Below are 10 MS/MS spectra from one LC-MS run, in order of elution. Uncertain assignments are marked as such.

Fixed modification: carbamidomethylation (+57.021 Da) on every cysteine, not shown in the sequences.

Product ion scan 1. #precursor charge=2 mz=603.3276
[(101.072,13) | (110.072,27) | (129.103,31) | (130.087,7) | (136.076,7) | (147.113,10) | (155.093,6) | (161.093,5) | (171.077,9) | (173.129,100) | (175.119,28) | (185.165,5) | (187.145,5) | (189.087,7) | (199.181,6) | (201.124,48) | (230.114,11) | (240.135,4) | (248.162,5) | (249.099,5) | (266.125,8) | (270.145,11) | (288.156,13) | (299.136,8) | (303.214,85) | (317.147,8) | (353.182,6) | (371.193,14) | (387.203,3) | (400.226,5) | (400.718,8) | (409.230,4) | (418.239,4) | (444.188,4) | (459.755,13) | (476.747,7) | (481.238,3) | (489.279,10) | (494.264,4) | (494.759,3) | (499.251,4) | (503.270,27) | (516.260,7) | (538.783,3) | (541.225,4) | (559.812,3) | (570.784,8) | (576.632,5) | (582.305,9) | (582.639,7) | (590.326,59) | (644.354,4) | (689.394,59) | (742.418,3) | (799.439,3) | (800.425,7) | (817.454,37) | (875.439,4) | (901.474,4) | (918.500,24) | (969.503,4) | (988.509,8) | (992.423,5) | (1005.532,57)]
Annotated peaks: no ion series assigned
Interpretation: no reliable match

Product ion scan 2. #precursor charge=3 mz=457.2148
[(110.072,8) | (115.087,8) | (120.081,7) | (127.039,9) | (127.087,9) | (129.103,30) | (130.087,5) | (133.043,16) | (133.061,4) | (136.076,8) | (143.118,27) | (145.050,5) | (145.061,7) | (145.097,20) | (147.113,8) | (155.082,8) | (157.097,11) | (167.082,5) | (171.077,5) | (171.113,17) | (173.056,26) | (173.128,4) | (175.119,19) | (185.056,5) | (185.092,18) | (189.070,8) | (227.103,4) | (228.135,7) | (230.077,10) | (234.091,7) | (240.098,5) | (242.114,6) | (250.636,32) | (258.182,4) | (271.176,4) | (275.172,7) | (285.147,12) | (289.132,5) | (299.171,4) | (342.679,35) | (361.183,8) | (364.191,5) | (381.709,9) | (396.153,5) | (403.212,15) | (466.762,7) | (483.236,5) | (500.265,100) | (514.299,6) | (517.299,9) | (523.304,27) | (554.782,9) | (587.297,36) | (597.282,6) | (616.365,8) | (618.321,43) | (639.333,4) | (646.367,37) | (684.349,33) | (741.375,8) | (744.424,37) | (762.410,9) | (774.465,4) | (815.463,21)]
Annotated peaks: 120.081 F immonium, 133.043 a1, 175.119 y1, 234.091 a2, 554.782 y9++, 646.367 y5, 774.465 y6
Interpretation: CTSSCKPNLFR
Confidence: fairly confident, 90%

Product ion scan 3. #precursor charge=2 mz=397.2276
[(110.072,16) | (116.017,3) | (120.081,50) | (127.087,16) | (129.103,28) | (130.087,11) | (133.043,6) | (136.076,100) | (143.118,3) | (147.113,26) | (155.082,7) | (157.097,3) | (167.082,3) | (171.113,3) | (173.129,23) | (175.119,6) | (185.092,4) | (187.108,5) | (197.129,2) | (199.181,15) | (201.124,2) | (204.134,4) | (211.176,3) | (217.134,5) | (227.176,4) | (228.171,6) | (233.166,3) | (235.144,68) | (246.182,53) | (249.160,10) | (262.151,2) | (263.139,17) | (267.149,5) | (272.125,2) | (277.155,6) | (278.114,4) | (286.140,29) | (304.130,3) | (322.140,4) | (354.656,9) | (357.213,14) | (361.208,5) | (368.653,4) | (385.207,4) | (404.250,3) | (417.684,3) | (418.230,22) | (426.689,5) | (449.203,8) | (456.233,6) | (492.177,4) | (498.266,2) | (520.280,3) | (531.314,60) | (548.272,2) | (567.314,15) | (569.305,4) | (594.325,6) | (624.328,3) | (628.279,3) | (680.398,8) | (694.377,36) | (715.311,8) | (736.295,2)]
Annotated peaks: 129.103 y1-H2O, 130.087 y1-NH3, 136.076 Y immonium, 143.118 int. LG-CO, 147.113 y1, 171.113 int. LG, 228.171 y2-H2O, 235.144 a2, 246.182 y2, 249.160 int. YL-CO, 263.139 b2, 272.125 int. GDV, 277.155 int. YL, 286.140 int. LGD, 361.208 y3, 385.207 int. LGDV, 418.230 y4, 449.203 int. YLGD, 520.280 a5, 531.314 y5, 548.272 b5, 694.377 y6
Interpretation: VYLGDVK
Confidence: fairly confident, 95%

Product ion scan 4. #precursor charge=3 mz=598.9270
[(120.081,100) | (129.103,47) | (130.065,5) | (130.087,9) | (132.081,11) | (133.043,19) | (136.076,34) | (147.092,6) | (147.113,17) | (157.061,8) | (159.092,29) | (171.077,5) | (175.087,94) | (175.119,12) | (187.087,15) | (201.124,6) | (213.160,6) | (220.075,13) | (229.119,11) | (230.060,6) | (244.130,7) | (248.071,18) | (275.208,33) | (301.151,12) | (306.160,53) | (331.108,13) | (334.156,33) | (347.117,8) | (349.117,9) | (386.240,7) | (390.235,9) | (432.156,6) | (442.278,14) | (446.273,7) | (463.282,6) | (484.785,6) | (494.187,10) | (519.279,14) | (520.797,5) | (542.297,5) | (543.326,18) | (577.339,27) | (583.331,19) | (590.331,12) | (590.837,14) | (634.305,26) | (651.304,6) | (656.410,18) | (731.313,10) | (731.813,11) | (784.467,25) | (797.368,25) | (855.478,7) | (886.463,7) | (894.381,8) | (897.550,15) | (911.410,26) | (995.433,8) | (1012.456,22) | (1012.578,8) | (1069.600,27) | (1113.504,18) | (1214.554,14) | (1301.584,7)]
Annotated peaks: 120.081 F immonium, 129.103 y1-H2O, 130.087 y1-NH3, 133.043 C(cam) immonium, 136.076 Y immonium, 147.113 y1, 159.092 W immonium, 220.075 int. CS-CO, 230.060 int. CS-H2O, 244.130 int. DK, 248.071 int. CS, 275.208 y2, 306.160 a2, 331.108 int. CST-H2O, 334.156 b2, 347.117 int. WC, 349.117 int. CST, 390.235 y3, 494.187 b3, 519.279 y4, 634.305 y5, 731.313 y12++, 731.813 y12++ isotope, 797.368 y6, 894.381 y7-NH3, 911.410 y7, 995.433 y8-NH3, 1012.456 y8, 1113.504 y9, 1214.554 y10, 1301.584 y11
Interpretation: FWCSTTTNYDEDKK
Confidence: confident, 99%

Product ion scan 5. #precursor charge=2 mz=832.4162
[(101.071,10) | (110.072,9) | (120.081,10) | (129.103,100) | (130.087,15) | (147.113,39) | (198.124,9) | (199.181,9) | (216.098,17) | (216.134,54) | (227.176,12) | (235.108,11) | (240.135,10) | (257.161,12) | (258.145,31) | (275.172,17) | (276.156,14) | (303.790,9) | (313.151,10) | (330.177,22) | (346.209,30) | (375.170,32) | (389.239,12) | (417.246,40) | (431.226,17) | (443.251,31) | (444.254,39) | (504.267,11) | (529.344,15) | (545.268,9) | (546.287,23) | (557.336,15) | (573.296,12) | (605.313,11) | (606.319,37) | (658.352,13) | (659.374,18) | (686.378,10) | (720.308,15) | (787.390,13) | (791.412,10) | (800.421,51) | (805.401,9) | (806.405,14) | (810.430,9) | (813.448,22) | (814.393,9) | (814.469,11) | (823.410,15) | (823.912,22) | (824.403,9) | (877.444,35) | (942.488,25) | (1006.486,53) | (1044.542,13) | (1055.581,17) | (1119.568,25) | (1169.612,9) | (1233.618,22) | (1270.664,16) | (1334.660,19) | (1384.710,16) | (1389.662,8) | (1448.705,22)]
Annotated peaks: 101.071 Q immonium, 129.103 y1-H2O, 130.087 y1-NH3, 147.113 y1, 198.124 b2-H2O, 216.098 int. NT, 216.134 b2, 257.161 y2-H2O, 258.145 y2-NH3, 275.172 y2, 313.151 b3-NH3, 330.177 b3, 346.209 y3, 417.246 y4, 431.226 b4, 545.268 b5, 546.287 y5, 658.352 b6, 659.374 y6, 787.390 b7, 800.421 precursor-CH4SO++, 806.405 y7, 813.448 y8-CH4SO, 823.410 precursor-H2O++, 823.912 precursor-NH3++, 877.444 y8, 942.488 y9-CH4SO, 1006.486 y9, 1119.568 y10, 1169.612 y11-CH4SO, 1233.618 y11, 1270.664 y12-CH4SO, 1334.660 y12, 1384.710 y13-CH4SO, 1389.662 b13, 1448.705 y13
Interpretation: SKNTNLEAM(ox)LEAAQK
Confidence: fairly confident, 90%

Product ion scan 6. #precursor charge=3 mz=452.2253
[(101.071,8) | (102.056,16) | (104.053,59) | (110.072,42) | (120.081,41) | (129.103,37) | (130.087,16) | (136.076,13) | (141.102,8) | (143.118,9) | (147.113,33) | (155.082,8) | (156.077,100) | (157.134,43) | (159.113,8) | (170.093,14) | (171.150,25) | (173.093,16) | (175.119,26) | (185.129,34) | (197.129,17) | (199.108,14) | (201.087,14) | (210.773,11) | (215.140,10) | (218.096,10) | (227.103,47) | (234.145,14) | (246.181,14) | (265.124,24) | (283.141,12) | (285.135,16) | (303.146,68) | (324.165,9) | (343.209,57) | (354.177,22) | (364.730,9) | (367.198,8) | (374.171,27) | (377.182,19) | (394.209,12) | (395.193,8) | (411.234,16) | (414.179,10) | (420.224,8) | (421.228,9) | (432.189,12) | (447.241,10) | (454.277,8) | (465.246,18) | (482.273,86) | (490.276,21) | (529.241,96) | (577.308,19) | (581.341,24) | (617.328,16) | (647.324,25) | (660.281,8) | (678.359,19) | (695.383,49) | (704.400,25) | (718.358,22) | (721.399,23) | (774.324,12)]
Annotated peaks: no ion series assigned
Interpretation: no reliable match

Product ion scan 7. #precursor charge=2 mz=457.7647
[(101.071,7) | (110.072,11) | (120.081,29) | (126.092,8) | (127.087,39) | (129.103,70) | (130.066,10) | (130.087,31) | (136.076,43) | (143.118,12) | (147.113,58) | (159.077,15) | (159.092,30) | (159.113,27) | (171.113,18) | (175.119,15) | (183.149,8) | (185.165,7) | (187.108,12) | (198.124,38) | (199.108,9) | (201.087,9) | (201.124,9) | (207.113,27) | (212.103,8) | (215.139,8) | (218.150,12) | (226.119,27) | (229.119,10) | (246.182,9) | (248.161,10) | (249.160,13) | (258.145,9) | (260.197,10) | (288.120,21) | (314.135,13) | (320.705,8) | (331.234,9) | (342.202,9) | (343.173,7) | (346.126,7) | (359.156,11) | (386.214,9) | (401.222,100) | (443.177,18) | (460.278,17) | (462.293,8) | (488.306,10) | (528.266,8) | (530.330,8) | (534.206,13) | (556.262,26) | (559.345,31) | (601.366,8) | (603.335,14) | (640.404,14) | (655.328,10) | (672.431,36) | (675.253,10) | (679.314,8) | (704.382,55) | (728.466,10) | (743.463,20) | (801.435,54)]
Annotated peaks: 129.103 y1-H2O, 130.087 y1-NH3, 147.113 y1, 183.149 a2, 246.182 y2, 314.135 int. PTD, 342.202 int. ELV, 346.126 int. TDE, 401.222 y7++, 443.177 int. PTDE, 488.306 y4, 528.266 a5, 556.262 b5, 603.335 y5, 655.328 int. PTDELV, 704.382 y6, 801.435 y7
Interpretation: IPTDELVK
Confidence: confident, 99%

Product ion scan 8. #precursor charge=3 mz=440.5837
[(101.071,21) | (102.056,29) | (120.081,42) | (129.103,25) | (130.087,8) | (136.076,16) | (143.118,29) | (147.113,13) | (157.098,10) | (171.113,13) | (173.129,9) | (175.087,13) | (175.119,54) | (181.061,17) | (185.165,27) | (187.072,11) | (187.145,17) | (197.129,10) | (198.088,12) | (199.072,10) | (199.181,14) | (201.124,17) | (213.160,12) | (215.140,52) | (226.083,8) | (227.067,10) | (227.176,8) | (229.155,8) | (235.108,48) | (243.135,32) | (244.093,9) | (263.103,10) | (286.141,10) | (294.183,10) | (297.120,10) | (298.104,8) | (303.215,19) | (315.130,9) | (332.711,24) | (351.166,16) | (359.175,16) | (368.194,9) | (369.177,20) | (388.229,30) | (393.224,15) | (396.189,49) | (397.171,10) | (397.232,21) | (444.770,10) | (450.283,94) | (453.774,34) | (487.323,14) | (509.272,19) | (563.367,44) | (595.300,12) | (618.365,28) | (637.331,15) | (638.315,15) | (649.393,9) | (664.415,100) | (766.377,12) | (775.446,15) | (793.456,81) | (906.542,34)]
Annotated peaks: 101.071 a1, 102.056 E immonium, 120.081 F immonium, 143.118 int. AV-CO, 171.113 int. AV, 175.119 y1, 185.165 int. VI-CO, 187.072 int. DA, 187.145 int. TI-CO, 197.129 int. TI-H2O, 213.160 int. VI, 215.140 int. TI, 226.083 b2-H2O, 227.067 b2-NH3, 243.135 int. IE, 244.093 b2, 286.141 int. DAV, 297.120 b3-H2O, 298.104 b3-NH3, 303.215 y2, 315.130 b3, 332.711 y5++, 388.229 y6-H2O++, 396.189 b4-H2O, 397.171 b4-NH3, 397.232 y6++, 444.770 y7-H2O++, 450.283 y3, 453.774 y7++, 509.272 b5-H2O, 563.367 y4, 638.315 b6-H2O, 664.415 y5, 775.446 y6-H2O, 793.456 y6, 906.542 y7
Interpretation: QDAVIETIFKR
Confidence: confident, 99%

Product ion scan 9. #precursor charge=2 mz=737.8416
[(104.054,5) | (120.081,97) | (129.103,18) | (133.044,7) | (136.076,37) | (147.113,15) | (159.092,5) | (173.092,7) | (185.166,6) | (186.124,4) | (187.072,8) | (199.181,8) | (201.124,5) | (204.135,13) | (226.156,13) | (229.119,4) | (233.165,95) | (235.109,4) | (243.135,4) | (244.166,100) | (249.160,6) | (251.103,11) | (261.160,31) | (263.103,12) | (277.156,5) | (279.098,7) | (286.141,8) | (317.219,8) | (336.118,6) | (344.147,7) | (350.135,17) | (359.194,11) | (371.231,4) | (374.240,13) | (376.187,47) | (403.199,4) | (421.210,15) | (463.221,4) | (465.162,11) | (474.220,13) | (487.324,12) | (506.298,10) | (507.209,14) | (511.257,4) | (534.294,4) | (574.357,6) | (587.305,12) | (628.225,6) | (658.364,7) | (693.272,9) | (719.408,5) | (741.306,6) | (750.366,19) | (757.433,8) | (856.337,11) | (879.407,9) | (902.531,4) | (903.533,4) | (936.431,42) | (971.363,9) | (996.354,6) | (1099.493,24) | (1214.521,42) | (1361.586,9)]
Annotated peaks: 120.081 F immonium, 129.103 y1-H2O, 136.076 Y immonium, 147.113 y1, 187.072 int. GE, 201.124 int. LD-CO, 226.156 y2-H2O, 229.119 int. LD, 233.165 a2, 235.109 int. FD-CO, 244.166 y2, 249.160 int. YL-CO, 251.103 int. DY-CO, 261.160 b2, 263.103 int. FD, 277.156 int. YL, 279.098 int. DY, 336.118 int. DYG, 344.147 int. LDD, 350.135 int. YGE, 359.194 y3, 376.187 b3, 463.221 int. GEYL, 465.162 int. DYGE, 474.220 y4, 507.209 int. YLDD, 587.305 y5, 750.366 y6, 879.407 y7, 936.431 y8, 1099.493 y9, 1214.521 y10, 1361.586 y11
Interpretation: LFDYGEYLDDPK
Confidence: confident, 99%

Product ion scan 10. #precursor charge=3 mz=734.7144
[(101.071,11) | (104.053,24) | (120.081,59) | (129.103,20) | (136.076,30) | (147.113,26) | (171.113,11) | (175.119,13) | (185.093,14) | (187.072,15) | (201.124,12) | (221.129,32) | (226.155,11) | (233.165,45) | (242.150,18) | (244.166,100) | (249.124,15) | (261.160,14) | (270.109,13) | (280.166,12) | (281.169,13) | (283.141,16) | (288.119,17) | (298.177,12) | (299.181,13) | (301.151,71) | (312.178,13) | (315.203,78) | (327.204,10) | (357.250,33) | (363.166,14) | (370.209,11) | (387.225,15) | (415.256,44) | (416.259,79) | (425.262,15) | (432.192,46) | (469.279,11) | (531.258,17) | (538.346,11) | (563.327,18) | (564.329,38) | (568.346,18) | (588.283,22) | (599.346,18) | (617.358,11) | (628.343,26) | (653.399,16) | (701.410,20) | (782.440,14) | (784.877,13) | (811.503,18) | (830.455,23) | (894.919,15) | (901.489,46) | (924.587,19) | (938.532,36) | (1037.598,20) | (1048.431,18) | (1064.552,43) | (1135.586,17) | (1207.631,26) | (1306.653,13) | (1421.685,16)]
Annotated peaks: 101.071 Q immonium, 104.053 M immonium, 120.081 F immonium, 129.103 y1-H2O, 147.113 y1, 221.129 a2, 226.155 y2-H2O, 244.166 y2, 249.124 b2, 327.204 int. QVV, 357.250 y3, 363.166 b3, 370.209 int. LQQ, 469.279 int. VLQQ, 811.503 y7, 924.587 y8, 1048.431 b9
Interpretation: TFNVDNNNEMVLQQVVIPK
Confidence: fairly confident, 90%

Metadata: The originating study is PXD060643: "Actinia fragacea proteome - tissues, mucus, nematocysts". Biological source: Actinia fragacea. Experimental condition: extract: SDT buffer protein extract, trypsin digest. Protein cleavage by trypsin. Peptides were fragmented with HCD and the spectra were recorded on Q Exactive HF.